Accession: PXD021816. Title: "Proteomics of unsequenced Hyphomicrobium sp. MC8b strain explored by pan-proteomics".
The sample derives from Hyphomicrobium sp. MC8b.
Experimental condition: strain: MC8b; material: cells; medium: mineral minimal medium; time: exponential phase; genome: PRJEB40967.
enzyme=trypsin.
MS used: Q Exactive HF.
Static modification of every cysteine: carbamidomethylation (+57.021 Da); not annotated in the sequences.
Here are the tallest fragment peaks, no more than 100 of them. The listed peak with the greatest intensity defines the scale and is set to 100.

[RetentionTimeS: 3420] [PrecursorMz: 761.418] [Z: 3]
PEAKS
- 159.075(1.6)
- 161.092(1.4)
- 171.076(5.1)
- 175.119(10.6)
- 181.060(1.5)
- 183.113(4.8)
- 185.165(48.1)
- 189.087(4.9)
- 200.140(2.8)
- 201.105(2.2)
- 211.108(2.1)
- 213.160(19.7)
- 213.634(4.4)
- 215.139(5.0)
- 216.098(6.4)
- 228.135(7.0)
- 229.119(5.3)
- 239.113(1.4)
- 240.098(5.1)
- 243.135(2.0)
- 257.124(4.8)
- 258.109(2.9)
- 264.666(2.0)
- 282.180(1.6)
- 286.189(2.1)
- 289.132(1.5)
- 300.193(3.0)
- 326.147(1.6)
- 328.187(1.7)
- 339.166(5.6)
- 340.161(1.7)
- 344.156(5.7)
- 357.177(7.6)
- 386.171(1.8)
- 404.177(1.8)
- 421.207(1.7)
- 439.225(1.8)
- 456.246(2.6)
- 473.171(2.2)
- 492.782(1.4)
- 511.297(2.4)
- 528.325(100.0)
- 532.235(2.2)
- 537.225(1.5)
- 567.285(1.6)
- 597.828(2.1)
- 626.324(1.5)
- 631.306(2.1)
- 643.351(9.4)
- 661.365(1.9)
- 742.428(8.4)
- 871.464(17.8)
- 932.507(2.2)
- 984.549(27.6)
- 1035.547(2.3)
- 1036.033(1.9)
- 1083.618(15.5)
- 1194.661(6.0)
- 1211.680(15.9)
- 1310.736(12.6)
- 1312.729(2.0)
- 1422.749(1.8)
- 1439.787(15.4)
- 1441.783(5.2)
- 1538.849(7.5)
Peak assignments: 161.092 int. ST-CO, 171.076 int. ST-H2O, 175.119 y1, 185.165 a2, 189.087 int. ST, 200.140 int. QV-CO, 211.108 int. VE-H2O, 213.160 b2, 215.139 int. LE-CO, 216.098 int. SQ, 228.135 int. QV, 229.119 int. VE, 243.135 int. LE, 257.124 int. QQ, 264.666 y4²⁺, 282.180 b3-H2O, 286.189 y2-NH3, 300.193 b3, 326.147 int. SQQ-H2O, 328.187 int. VEV, 339.166 int. QVE-H2O, 344.156 int. SQQ, 357.177 int. QVE, 404.177 int. STSQ, 456.246 int. QVEV, 492.782 y8²⁺, 511.297 y4-NH3, 528.325 y4, 597.828 y10-NH3²⁺, 626.324 y5-NH3, 643.351 y5, 742.428 y6, 871.464 y7, 932.507 y16-H2O²⁺, 984.549 y8, 1035.547 y18²⁺, 1083.618 y9, 1211.680 y10, 1310.736 y11, 1422.749 y12-NH3, 1439.787 y12, 1538.849 y13
Putative peptide: IVSTSQQVEVQVLEVDPQKR
Confidence: very strong
Not ruled out: none in contention
Elemental formula: C98H168N28O34; Calculated monoisotopic mass: 2281.2278 Da; Share of listed intensity explained: 87%; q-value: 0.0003; Precursor neutral mass: 2281.232 Da